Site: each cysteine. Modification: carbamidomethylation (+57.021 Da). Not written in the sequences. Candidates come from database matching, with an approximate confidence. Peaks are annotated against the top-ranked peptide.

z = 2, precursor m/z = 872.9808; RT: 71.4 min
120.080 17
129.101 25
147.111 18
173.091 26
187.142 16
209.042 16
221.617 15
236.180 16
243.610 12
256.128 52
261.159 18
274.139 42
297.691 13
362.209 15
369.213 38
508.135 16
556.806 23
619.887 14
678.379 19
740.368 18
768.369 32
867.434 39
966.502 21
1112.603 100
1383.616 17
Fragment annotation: imm(F) 120.080; y1-H2O 129.101; y1 147.111; b2 173.091; b3-H2O 256.128; int(LF) 261.159; b3 274.139; int(TLF) 362.209; b4-H2O 369.213; y10++ 556.806; y6 678.379; y10 1112.603
Peptide call: TATLFVPTHVEGFVVK, probability 0.90
Chemical formula: C83H129N19O22 | Calculated monoisotopic mass: 1743.9560 Da | Error: -5.1 ppm | Backbone bonds with an ion: 5 of 15 | Protein: Putative Universal stress protein (NITMOv2_1043, A0A0K2G9E5) | Position in protein: 141-156 | Protein's organism: Nitrospira moscoviensis | Residues the ladder does not order: T1-A2, L4-V6, P7-V10, E11-V15

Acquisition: Material from Nitrospira moscoviensis was analysed. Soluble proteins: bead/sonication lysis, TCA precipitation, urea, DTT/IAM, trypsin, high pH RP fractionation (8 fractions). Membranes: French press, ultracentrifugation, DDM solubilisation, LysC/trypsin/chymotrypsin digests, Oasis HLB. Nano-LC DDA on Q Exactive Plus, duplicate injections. Protease for the digest: trypsin.